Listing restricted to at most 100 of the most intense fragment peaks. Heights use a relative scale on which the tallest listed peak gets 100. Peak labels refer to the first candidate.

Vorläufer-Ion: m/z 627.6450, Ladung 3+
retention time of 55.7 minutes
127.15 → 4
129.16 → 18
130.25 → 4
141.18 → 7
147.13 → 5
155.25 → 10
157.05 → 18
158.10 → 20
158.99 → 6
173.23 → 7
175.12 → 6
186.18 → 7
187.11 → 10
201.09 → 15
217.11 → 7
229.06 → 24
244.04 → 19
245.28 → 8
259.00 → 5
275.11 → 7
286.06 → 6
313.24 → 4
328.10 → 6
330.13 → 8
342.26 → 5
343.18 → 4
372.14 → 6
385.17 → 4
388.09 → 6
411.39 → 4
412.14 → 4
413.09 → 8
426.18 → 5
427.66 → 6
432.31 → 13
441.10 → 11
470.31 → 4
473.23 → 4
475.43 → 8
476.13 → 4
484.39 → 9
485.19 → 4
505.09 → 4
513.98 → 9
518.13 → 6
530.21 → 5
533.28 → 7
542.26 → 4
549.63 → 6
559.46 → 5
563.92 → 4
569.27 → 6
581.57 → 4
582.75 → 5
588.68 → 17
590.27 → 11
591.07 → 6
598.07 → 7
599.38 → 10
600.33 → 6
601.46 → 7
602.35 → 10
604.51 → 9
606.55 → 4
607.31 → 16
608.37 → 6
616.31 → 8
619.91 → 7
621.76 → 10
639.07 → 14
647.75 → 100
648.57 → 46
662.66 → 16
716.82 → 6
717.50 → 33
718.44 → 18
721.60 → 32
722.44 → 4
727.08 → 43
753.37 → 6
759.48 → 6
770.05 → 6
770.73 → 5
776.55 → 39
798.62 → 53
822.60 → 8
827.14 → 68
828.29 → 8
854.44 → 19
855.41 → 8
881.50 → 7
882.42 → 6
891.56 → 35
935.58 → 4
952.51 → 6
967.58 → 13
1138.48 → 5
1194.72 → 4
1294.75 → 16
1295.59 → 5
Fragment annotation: a2 (129.16); b2 or y1-H2O (157.05); y1-NH3 (158.10); y1 (175.12); y3-H2O (342.26); y11 3+ (432.31); y8-H2O 2+ or y12-H2O 3+ (475.43); y8 2+ (484.39); y13 3+ (513.98); y10 2+ (599.38); y5 (602.35); prec-H2O 3+ (621.76); y11-H2O 2+ (639.07); y11 2+ (647.75); y6 (717.50); y6 13C (718.44); y12 2+ (721.60); y13 2+ (770.05); y14 2+ (798.62); y7 (854.44); y7 13C (855.41); y16 2+ (891.56); y8 (967.58); y11 (1294.75); y11 13C (1295.59)
Candidate: VGEGPFPTELHDEIGQR [high]
Mods: none | Monoisotopic mass: 1879.9064 Da | Intensity explained: 41% | Bonds covered: 11 of 16 | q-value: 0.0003 | From protein: Adenylosuccinate synthetase (purA, B7L289) | Measured neutral mass: 1879.913 Da

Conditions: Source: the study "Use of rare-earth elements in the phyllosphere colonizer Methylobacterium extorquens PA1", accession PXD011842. Organism of origin: Methylorubrum extorquens PA1. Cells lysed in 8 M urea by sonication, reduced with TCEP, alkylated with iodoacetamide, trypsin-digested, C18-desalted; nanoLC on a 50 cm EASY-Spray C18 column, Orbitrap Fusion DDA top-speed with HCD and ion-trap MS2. Sample details: strain: PA1; material: bacterial cells. Digestion enzyme: trypsin. Spectra from Orbitrap Fusion, fragmentation method HCD. Low-resolution MS/MS; allow 0.5 m/z on fragment masses.